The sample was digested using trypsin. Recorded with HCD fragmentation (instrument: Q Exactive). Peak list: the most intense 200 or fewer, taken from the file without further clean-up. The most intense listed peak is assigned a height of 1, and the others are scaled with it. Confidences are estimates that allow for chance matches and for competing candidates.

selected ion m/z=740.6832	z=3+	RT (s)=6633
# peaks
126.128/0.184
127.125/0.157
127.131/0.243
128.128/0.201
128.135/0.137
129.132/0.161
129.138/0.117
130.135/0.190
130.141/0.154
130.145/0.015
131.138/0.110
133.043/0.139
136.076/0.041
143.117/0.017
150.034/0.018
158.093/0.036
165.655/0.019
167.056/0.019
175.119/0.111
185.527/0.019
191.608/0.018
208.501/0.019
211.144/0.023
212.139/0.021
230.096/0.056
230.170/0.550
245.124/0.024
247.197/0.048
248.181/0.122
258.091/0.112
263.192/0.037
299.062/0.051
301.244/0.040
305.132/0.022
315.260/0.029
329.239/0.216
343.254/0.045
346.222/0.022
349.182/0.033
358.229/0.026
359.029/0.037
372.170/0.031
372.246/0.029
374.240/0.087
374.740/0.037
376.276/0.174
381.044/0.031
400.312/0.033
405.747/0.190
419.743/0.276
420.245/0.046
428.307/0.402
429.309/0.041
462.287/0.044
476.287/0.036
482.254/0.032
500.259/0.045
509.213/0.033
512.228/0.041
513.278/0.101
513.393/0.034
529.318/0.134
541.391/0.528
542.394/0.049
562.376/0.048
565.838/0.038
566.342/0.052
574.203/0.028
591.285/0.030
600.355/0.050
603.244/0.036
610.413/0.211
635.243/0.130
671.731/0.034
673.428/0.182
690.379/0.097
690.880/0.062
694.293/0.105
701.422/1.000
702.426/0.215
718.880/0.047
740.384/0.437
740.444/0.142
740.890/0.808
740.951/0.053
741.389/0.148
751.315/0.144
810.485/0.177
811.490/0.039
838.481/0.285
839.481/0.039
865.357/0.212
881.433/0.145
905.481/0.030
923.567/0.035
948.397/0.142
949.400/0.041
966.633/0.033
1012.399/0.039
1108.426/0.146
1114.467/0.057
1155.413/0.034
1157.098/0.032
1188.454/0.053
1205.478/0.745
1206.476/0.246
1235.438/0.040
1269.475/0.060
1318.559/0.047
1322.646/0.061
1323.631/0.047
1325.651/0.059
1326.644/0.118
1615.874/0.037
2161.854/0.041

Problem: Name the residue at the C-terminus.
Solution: That is arginine (R).

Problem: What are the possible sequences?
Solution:
1. [+229.1629]-VVIC[+57.0215]HLPC[+57.0215]M[+15.9949]NGGQC[+57.0215]SSR (confidence 99%)

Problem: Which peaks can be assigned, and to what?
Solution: 126.128 -> reporter ion | 127.125 -> reporter ion | 127.131 -> reporter ion | 128.128 -> reporter ion | 128.135 -> reporter ion | 129.132 -> reporter ion | 129.138 -> reporter ion | 130.135 -> reporter ion | 130.141 -> reporter ion | 130.145 -> reporter ion | 131.138 -> reporter ion | 133.043 -> Imm-C(cam) | 158.093 -> y1-NH3 | 175.119 -> y1 | 211.144 -> int. LP | 230.096 -> int. PC[+57.0215]-CO | 230.170 -> intact tag | 245.124 -> y2-NH3 | 258.091 -> int. PC[+57.0215] | 301.244 -> a1 | 329.239 -> b1 | 349.182 -> y3 | 400.312 -> a2 | 419.743 -> b5++ | 420.245 -> b5++ M+1 | 428.307 -> b2 | 429.309 -> b2 M+1 | 476.287 -> b6++ | 509.213 -> y4 | 513.393 -> a3 | 541.391 -> b3 | 542.394 -> b3 M+1 | 603.244 -> y11-CH4SO++ | 635.243 -> y11++ | 673.428 -> a4 | 694.293 -> y6 | 701.422 -> b4 | 702.426 -> b4 M+1 | 751.315 -> y7 | 810.485 -> a5 | 811.490 -> a5 M+1 | 838.481 -> b5 | 839.481 -> b5 M+1 | 865.357 -> y8 | 948.397 -> y9-CH4SO | 949.400 -> y9-CH4SO M+1 | 1012.399 -> y9 | 1108.426 -> y10-CH4SO | 1205.478 -> y11-CH4SO | 1206.476 -> y11-CH4SO M+1 | 1269.475 -> y11 | 1318.559 -> y12-CH4SO

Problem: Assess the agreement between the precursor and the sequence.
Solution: Calc. m/z 740.6830, error +0.3 ppm.

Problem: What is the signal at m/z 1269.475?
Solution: The peak at m/z 1269.475 is y11: the last 11 residues (PCMNGGQCSSR), charge 1+.

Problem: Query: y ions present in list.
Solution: y1, y3, y4, y6, y7, y8, y9 and y11.

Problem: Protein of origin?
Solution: Latent-transforming growth factor beta-binding protein 1 (LTBP1, Q14766), residues 400 to 416.